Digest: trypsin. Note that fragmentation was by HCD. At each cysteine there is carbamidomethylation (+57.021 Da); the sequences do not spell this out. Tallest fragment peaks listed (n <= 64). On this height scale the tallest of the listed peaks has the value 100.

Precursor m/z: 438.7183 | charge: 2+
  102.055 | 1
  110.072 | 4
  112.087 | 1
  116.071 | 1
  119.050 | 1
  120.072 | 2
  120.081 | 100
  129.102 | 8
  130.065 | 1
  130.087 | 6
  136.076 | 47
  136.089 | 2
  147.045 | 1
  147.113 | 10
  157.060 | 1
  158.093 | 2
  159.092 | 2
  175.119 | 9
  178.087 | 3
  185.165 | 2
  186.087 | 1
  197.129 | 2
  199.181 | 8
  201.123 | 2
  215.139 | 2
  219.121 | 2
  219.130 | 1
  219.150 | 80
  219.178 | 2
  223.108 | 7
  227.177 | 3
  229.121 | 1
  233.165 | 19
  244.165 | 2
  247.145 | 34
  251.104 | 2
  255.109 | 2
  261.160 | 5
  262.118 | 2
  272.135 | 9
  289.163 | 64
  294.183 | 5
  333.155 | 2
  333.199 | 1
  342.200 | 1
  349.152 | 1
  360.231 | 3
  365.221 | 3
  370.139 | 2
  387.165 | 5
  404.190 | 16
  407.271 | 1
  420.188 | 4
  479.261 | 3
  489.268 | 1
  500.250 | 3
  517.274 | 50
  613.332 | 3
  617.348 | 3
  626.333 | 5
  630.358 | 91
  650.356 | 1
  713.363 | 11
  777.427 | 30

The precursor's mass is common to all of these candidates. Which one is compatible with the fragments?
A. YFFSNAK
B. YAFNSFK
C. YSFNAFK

C
Matched b and y ions by option: 2 for A, 3 for B and 7 for C.

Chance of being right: 0.99
Ions assigned: 147.113 y(1) | 294.183 y(2) | 365.221 y(3) | 479.261 y(4) | 626.333 y(5) | 713.363 y(6) | 251.104 b(2) | 129.102 y(1)-H2O | 130.087 y(1)-NH3 | 223.108 a(2) | 333.155 int(FNA) | 349.152 int(SFN) | 420.188 int(SFNA) | 120.081 imm. F | 136.076 imm. Y
Further peaks fit a co-eluting peptide: VFIIDNR, 2+, precursor 438.75. Ions: 175.119 y(1) | 247.145 b(2) | 289.163 y(2) | 360.231 b(3) | 404.190 y(3) | 517.274 y(4) | 630.358 y(5) | 777.427 y(6)